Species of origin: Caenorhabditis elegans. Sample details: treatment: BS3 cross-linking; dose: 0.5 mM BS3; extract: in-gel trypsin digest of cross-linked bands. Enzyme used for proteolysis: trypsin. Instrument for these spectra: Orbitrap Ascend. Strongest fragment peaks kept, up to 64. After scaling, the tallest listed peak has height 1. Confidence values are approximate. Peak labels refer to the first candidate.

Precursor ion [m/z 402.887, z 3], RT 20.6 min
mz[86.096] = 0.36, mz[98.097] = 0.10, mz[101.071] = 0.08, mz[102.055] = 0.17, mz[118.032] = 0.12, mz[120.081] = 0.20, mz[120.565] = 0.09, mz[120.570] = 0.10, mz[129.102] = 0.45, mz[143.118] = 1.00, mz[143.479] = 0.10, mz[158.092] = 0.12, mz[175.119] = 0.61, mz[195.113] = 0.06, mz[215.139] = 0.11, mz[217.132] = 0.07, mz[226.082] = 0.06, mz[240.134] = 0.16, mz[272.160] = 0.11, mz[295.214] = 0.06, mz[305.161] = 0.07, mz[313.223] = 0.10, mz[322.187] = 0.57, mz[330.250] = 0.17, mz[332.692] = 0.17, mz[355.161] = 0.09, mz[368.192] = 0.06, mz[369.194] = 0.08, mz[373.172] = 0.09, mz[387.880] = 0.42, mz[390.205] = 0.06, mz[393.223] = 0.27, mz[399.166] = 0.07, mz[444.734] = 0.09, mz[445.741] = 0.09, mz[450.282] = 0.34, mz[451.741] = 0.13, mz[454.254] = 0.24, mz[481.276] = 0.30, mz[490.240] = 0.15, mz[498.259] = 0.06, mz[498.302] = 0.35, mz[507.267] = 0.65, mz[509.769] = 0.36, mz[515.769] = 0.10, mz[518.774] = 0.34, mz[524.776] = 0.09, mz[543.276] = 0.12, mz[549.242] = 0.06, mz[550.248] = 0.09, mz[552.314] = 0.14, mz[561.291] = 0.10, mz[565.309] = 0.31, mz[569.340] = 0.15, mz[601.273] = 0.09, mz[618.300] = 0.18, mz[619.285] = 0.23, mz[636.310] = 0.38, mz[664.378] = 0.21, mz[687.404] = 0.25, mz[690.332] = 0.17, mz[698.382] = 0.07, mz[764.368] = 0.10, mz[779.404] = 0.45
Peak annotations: 175.119 y1 +R, 322.187 y2 +F, 450.282 y3 +K, 565.309 y4 +D, 664.378 y5 +V, 332.692 y5++, 779.404 y6 +D, 390.205 y6++, 454.254 y7++ +K, 518.774 y8++ +E, 543.276 b4, 158.092 y1-NH3, 305.161 y2-NH3, 217.132 y3-NH3++, 445.741 y7-NH3++, 509.769 y8-H2O++, 143.118 a1, 272.160 a2, 355.161 EKD-H2O internal, 373.172 EKD internal, 86.096 imm(L/I), 102.055 imm(E), 120.081 imm(F)
Sequence: [Carbamidomethyl]-LEKDVDKFR [strong, 90%]
Intensity explained: 48%; Bonds covered: 8 of 8; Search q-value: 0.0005; Source protein: Chromosome condensation protein dpy-27 (dpy-27, P48996); Taxon: Caenorhabditis elegans; Precursor neutral mass: 1205.639 Da